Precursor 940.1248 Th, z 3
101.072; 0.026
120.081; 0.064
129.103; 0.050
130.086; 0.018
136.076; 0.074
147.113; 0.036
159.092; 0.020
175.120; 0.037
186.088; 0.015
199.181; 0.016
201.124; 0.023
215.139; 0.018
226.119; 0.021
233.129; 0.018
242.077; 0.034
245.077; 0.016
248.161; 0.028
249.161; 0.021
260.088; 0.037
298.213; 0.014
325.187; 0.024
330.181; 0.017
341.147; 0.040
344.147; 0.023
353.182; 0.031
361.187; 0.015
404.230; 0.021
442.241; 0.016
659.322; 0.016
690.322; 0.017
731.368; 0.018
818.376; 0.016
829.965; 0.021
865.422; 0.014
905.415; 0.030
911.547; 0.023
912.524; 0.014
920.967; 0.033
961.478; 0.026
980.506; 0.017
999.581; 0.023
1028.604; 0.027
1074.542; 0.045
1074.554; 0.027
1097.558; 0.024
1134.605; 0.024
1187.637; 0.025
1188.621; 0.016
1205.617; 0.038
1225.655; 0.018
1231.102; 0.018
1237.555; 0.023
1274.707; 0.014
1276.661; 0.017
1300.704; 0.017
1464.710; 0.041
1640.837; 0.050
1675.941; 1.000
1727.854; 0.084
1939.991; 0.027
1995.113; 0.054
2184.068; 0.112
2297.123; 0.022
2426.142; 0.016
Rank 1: DGSVYIDEVLSSYNAAGHPDVVQNIR - fairly high, 90%
Precursor mass error: -1.6 ppm | Intensity explained: 26% | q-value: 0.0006 | Protein match: EF-hand domain-containing protein (Tb04.2L9.1260, Q581Q7) | Organism: Trypanosoma brucei
Annotated peaks: {"175.120": "y1+", "1134.605": "y10+", "1205.617": "y11+", "1276.661": "y12+", "1640.837": "y15+", "1727.854": "y16+", "920.967": "y17++", "1939.991": "y18+", "2184.068": "y20+", "2297.123": "y21+", "260.088": "b3+", "1187.637": "y11-H2O+", "1188.621": "y11-NH3+", "242.077": "b3-H2O+", "341.147": "b4-H2O+", "344.147": "int. DEV", "101.072": "immonium Q", "136.076": "immonium Y"}

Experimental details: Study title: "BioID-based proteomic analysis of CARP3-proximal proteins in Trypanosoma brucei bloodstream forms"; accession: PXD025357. Taxonomy: Trypanosoma brucei. Sample details: material: cells; time: bloodstream form. Protease used: trypsin. Mass spectrometer used: Q Exactive. The software merged each recognised isotope cluster into one peak at charge 1.